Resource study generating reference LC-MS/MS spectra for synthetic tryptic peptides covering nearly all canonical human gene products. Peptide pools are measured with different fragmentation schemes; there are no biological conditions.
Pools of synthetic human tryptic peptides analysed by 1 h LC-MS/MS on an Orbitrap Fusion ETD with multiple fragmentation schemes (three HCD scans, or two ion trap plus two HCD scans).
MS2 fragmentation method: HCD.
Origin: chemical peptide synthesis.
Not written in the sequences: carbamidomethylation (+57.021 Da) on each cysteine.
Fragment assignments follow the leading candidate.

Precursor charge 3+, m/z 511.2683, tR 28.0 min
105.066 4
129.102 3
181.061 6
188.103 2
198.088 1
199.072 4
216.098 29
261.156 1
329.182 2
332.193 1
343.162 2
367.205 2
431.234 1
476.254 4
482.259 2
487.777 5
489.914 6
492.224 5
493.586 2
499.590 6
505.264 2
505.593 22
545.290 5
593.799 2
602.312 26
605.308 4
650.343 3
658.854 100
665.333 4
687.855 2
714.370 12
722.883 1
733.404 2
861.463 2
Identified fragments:
  658.854 y12^2+
  216.098 b2
  602.312 y11^2+
  505.593 parent-17^3+
  714.370 y13-17^2+
  487.777 y9^2+
  545.290 y10^2+
  492.224 y5
  199.072 b2-17
  605.308 y6
  129.102 y1-18
  650.343 y12-17^2+
  733.404 y7
  329.182 b3
  505.264 parent-18^3+
  482.259 y13^3+
  343.162 int LND
  367.205 y7^2+
  188.103 a2
  593.799 y11-17^2+
  861.463 y8
  332.193 y4
  722.883 y13^2+
  261.156 y3
  198.088 b2-18
  431.234 y8^2+
Likeliest peptide: SQLNDLQKICAGGK (high)
Molecular formula: C63H110N20O22S; Calculated monoisotopic mass: 1530.7824 Da; Error: +0.4 ppm; Bond coverage: 11 of 13; Precursor neutral mass: 1530.783 Da; Order not shown by the fragments: G12-K14